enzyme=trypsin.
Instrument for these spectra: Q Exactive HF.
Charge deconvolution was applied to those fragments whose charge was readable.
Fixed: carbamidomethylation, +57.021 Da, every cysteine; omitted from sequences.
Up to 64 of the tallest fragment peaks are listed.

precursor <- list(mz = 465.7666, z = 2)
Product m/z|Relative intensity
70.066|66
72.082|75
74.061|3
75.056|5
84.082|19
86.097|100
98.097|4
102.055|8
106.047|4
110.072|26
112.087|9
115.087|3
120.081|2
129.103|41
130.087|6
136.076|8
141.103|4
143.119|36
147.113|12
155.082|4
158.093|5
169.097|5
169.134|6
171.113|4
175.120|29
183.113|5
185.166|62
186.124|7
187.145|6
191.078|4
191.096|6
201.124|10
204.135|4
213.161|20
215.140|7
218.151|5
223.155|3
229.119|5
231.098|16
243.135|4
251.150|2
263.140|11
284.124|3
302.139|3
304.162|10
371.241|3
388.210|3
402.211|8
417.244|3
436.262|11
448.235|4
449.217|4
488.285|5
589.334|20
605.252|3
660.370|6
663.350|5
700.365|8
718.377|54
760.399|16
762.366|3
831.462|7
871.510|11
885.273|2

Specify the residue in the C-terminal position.
Arginine (R).

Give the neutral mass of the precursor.
The m/z less the proton mass (1.00728), all multiplied by 2, is 929.519 Da.

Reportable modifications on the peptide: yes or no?
No, none.

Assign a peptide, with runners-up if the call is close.
VLETALER
Probability correct: 0.99

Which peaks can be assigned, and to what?
m/z 86.097: imm(L/I)
m/z 72.082: imm(V)
m/z 185.166: a_2
m/z 718.377: y_6
m/z 175.120: y_1
m/z 589.334: y_5
m/z 213.161: b_2
m/z 231.098: ET internal
m/z 304.162: y_2
m/z 112.087: imm(R-NH3)
m/z 700.365: y_6-H2O
m/z 102.055: imm(E)
m/z 831.462: y_7
m/z 215.140: LE-CO internal
m/z 488.285: y_4
m/z 158.093: y_1-NH3
m/z 243.135: LE internal
m/z 417.244: y_3
m/z 74.061: imm(T)

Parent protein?
Deoxyribonucleoside regulator (deoR, A0ABY3ZAF0), residues 49 to 56.

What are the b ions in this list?
b2.

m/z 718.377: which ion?
The m/z 718.377 peak is y_6, meaning the last 6 residues (ETALER), charge 1+.